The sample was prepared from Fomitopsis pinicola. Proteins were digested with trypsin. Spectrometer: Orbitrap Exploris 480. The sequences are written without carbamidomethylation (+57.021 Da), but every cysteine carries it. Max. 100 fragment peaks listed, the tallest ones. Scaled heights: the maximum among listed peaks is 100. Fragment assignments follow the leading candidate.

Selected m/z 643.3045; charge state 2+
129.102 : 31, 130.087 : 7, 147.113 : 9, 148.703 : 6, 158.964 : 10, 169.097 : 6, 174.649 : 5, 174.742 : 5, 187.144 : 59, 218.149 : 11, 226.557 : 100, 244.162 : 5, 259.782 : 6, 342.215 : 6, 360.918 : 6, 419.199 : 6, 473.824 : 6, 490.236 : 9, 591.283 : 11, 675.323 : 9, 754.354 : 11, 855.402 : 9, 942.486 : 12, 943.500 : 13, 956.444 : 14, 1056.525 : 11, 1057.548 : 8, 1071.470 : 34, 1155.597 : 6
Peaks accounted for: y4 at 490.236 | y5 +T at 591.283 | y6 +Y at 754.354 | y7 +T at 855.402 | y8 +T at 956.444 | y9 +D at 1071.470 | y7-H2O²⁺ at 419.199 | a2 at 187.144
Possible identities: {"TIDTTYTNNSR": 0.99}
Modifications: none | Error: -0.1 ppm | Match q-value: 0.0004